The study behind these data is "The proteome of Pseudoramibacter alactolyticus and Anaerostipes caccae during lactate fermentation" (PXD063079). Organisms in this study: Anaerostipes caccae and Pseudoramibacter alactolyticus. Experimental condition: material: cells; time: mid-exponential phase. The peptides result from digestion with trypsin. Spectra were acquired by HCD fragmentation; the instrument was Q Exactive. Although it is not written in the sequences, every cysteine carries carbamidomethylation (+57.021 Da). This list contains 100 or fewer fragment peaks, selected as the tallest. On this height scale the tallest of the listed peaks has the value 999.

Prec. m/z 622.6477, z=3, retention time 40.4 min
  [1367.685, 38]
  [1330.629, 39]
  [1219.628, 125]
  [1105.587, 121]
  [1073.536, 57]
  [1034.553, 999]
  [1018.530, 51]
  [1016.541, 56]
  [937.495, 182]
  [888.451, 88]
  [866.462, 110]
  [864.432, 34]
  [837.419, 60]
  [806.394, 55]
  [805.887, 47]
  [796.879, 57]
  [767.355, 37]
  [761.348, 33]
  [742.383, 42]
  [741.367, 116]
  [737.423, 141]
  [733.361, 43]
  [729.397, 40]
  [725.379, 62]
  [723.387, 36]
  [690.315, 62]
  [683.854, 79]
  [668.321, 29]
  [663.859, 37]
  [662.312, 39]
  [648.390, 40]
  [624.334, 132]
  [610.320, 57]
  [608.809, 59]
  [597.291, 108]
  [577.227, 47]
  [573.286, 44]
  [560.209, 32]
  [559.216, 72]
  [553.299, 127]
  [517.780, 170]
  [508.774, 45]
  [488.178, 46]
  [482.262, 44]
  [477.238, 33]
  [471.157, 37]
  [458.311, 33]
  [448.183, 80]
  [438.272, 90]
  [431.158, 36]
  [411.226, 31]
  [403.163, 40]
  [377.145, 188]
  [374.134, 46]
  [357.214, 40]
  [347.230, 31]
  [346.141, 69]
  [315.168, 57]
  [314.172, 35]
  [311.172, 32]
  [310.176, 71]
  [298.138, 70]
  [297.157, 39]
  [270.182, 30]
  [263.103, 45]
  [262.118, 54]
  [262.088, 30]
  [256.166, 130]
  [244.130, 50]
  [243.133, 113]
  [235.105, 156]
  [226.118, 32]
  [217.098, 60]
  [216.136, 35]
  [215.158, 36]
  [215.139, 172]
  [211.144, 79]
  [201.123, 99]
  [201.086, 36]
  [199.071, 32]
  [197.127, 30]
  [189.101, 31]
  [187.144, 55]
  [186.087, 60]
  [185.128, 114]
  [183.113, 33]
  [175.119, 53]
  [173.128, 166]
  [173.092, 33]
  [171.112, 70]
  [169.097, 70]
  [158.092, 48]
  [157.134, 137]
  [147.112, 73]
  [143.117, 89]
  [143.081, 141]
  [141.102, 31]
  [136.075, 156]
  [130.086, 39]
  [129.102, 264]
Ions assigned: 147.112 = y1 +K; 310.176 = y2 +Y; 438.272 = y3 +K; 553.299 = y4 +D; 624.334 = y5 +A; 737.423 = y6 +L; 866.462 = y7 +E; 937.495 = y8 +A; 1034.553 = y9 +P; 517.780 = y9^2; 1105.587 = y10 +A; 1219.628 = y11 +N; 610.320 = y11^2; 683.854 = y12^2 +F; 741.367 = y13^2 +N(deam); 805.887 = y14^2 +E; 143.081 = b2 +AA; 256.166 = b3 +L; 761.348 = b7; 129.102 = y1-18; 130.086 = y1-17; 1016.541 = y9-18; 508.774 = y9-18^2; 796.879 = y14-18^2; 141.102 = internal AP-28; 157.134 = internal AL-28; 158.092 = internal NA-28; 169.097 = internal AP; 173.092 = internal AE-28; 185.128 = internal AL; 186.087 = internal NA; 201.086 = internal AE; 215.139 = internal LE-28; 216.136 = internal DK-28; 235.105 = internal N(deam)F-28; 243.133 = internal LE; 244.130 = internal DK; 262.118 = internal FN; 263.103 = internal N(deam)F; 298.138 = internal PAE; 314.172 = internal ALE; 315.168 = internal ADK; 377.145 = internal N(deam)FN; 411.226 = internal PAEL; 448.183 = internal N(deam)FNA; 482.262 = internal PAELA; 597.291 = internal PAELAD; 136.075 = imm. Y; 806.394 = y14^2 13C
Matches:
* AALEN(deam)FNAPAELADKYK (98%)
Modified residues: deamidation on N5 | Formula: C84H128N20O28 | Monoisotopic mass: 1864.9207 Da | Error: +0.3 ppm | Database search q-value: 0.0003 | Organism: Pseudoramibacter alactolyticus | Measured neutral mass: 1864.921 Da